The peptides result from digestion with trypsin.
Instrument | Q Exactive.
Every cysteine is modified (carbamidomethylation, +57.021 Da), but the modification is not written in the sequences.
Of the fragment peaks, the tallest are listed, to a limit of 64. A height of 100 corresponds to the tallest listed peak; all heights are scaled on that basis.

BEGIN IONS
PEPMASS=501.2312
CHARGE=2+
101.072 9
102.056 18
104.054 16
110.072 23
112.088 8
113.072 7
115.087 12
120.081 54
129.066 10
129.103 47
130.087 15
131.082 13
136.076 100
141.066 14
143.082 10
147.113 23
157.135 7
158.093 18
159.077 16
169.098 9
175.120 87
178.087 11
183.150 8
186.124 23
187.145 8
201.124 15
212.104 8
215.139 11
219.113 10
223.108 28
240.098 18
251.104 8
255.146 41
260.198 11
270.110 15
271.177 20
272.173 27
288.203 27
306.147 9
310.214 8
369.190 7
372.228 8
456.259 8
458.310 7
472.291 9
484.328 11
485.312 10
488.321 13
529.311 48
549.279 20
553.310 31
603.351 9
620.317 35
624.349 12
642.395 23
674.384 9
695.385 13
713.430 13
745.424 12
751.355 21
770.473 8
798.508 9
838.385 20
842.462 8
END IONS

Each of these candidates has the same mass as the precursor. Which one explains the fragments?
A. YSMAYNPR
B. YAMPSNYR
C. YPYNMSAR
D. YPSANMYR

YSMAYNPR (A). A count of matched b and y ions gives 7 for A, 2 for B, 2 for C and 2 for D.

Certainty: 99%
Labelled peaks:
104.054 → imm. M
112.088 → imm. R-17
136.076 → imm. Y
158.093 → y1-17
175.120 → y1
223.108 → a2
251.104 → b2
255.146 → y2-17
272.173 → y2
369.190 → y3-17
549.279 → y4
620.317 → y5
751.355 → y6
838.385 → y7